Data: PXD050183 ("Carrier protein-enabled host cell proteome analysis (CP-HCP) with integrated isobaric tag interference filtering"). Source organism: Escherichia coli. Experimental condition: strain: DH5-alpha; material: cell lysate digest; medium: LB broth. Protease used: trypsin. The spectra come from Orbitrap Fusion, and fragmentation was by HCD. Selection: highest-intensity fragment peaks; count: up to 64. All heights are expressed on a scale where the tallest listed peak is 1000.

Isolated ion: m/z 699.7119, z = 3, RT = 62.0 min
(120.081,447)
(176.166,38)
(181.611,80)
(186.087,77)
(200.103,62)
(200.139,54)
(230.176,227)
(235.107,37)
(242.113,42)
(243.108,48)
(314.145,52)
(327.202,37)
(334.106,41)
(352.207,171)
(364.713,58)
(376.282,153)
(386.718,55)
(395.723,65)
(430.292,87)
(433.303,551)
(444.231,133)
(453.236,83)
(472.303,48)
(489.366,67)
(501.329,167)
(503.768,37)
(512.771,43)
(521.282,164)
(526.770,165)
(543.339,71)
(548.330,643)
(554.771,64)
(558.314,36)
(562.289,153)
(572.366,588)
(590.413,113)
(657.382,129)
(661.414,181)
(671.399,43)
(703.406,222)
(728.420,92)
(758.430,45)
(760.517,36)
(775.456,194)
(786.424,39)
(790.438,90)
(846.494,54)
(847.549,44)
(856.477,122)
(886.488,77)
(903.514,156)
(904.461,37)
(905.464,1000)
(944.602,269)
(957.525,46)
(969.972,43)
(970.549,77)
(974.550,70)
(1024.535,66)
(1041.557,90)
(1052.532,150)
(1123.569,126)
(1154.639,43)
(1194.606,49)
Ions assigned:
120.08  immonium F
186.09  internal AN
200.10  internal AAG
243.11  internal GAN
314.15  internal AGAN
334.11  internal MSD
376.28  y1
430.29  b2
433.30  y2
501.33  b3
548.33  y3
572.37  b4
661.41  y4
703.41  b5
758.43  y5-NH3
775.46  y5
790.44  b6
846.49  y6
886.49  y7-NH3
903.51  y7
905.46  b7
957.53  y8-NH3
974.55  y8
1024.54  a8
1052.53  b8
1123.57  b9
1194.61  b10
Peptide matches:
  [+229.1629]-TVAAMSDFAAGANIDGK[+229.1629] 99%
Mods: a TMT 6/10/11-plex tag on the N-terminus and a TMT 6/10/11-plex tag on K17; Monoisotopic mass: 2096.0978 Da; Precursor mass error: +7.7 ppm; Intensity explained: 64%; Bonds covered: 15 of 16; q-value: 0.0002; From protein: Proline--tRNA ligase (proS, P16659); Protein positions: 352-368; Taxon: Escherichia coli